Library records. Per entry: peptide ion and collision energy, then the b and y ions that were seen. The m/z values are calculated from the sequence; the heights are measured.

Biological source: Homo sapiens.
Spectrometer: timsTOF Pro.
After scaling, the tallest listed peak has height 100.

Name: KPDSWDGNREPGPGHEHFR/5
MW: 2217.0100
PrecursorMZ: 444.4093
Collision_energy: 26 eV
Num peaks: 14
226.155 54 b2
322.187 66 y2
363.178 81 y5^2
365.164 100 b6^2
428.214 93 b4
440.215 53 y7^2
459.246 55 y3
468.725 74 y8^2
517.252 72 y9^2
588.289 78 y4
614.293 80 b5
782.369 97 y6
879.422 17 y7
880.393 51 b16^2

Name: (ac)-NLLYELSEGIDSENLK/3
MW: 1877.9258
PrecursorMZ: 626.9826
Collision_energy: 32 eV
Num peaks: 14
260.197 17 y2
270.145 49 b2
503.282 100 y4
546.264 36 y10^2
590.314 57 y5
667.328 31 y12^2
705.341 33 y6
805.401 34 y14^2
818.425 40 y7
875.447 23 y8
875.451 27 b7
1004.490 28 y9
1004.494 43 b8
1061.515 42 b9

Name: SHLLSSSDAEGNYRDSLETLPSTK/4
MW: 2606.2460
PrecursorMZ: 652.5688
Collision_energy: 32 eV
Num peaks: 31
225.098 15 b2
248.160 55 y2
335.193 13 y3
338.182 100 b3
388.213 48 y7^2
432.245 40 y4
449.717 33 b9^2
451.266 44 b4
514.238 46 b10^2
538.298 87 b5
545.329 34 y5
623.836 46 y11^2
625.330 5 b6
646.377 50 y6
705.367 59 y12^2
712.362 20 b7
762.389 35 y13^2
775.420 74 y7
790.899 34 y14^2
827.389 61 b8
855.421 45 y15^2
860.382 52 b16^2
888.504 16 y8
890.939 47 y16^2
898.427 26 b9
916.924 33 b17^2
948.453 41 y17^2
975.536 23 y9
981.445 6 b18^2
1027.469 29 b10
1260.614 20 y23^2

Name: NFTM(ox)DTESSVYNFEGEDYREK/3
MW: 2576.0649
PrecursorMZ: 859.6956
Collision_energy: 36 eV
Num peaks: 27
262.119 53 b2
363.166 59 b3
510.202 34 b4
595.320 46 y4
625.229 72 b5
643.786 41 y10^2
710.347 35 y5
725.318 94 y11^2
726.276 29 b6
818.368 77 y13^2
839.389 33 y6
855.319 12 b7
861.884 52 y14^2
896.411 51 y7
926.405 44 y15^2
942.351 12 b8
976.929 30 y16^2
1025.453 38 y8
1034.443 48 y17^2
1107.960 41 y18^2
1151.466 25 b19^2
1158.484 100 y19^2
1172.522 28 y9
1286.565 44 y10
1291.515 31 b11
1449.628 25 y11
1635.729 42 y13